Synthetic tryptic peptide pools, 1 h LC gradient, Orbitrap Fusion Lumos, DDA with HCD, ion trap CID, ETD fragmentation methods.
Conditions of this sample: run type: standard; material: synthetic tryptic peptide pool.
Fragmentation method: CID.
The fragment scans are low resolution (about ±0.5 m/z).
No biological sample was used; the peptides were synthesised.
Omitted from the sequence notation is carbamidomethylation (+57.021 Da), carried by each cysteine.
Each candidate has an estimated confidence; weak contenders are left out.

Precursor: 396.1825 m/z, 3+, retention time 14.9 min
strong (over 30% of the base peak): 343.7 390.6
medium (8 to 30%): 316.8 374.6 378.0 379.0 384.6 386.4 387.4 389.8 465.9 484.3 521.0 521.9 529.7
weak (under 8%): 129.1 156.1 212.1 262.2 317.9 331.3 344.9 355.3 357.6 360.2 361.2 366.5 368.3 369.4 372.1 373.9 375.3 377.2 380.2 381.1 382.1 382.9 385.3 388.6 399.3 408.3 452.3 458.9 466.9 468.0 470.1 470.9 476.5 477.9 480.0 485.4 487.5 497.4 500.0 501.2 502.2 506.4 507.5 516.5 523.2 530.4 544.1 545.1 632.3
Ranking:
1. KQDEYHMVH (confident)
Mods: none | Molecular formula: C51H75N15O16S | Calculated monoisotopic mass: 1185.5237 Da | Precursor mass error: +1.7 ppm | Intensity explained: 14% | Observed mass: 1185.526 Da | Cleavage: one end was not made by the enzyme
Assignments: 156.1 -> y1 | 343.7 -> y5^2+ | 372.1 -> b3 | 465.9 -> y7^2+ | 501.2 -> b4 | 523.2 -> y4 | 529.7 -> y8^2+